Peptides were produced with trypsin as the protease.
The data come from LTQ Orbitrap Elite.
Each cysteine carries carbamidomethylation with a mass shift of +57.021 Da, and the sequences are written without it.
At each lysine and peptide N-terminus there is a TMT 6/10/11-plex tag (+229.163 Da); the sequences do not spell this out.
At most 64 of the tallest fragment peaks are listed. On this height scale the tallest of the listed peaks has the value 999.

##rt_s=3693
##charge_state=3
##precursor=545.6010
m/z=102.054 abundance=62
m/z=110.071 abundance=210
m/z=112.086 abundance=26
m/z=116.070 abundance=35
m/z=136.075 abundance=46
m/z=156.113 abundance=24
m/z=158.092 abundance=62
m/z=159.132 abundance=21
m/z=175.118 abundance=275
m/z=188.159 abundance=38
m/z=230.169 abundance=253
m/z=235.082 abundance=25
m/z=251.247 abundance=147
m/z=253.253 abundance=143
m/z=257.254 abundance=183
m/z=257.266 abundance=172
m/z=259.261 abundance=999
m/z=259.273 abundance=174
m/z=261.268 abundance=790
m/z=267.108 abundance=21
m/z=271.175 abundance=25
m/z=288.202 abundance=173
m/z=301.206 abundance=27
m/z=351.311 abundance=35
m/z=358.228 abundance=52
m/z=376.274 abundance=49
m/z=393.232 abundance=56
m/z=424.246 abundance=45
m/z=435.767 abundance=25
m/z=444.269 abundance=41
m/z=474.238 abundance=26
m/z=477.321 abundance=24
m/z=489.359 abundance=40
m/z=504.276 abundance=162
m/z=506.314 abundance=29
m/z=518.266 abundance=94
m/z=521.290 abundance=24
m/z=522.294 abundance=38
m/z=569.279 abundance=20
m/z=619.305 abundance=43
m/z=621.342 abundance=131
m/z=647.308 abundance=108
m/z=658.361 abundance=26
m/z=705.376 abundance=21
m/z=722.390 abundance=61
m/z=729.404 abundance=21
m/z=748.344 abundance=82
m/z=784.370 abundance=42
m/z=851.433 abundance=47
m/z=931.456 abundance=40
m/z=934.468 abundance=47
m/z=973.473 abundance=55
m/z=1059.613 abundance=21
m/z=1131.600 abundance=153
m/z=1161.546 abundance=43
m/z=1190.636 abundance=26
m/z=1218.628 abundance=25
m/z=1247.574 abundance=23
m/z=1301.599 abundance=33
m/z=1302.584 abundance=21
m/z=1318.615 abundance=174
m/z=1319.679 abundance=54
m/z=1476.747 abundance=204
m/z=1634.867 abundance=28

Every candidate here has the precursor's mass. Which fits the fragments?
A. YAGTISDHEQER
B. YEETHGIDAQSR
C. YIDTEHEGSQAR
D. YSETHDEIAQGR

Best fit: C
Ion matches (b and y): 3 for A, 2 for B, 9 for C and 2 for D.

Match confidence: 99%
Matched peaks: 102.054: imm E | 110.071: imm H | 112.086: imm R-NH3 | 136.075: imm Y | 158.092: y1-NH3 | 175.118: y1 | 230.169: tag ion | 393.232: b1 | 506.314: b2 | 518.266: y5 | 621.342: b3 | 647.308: y6 | 722.390: b4 | 784.370: y7 | 851.433: b5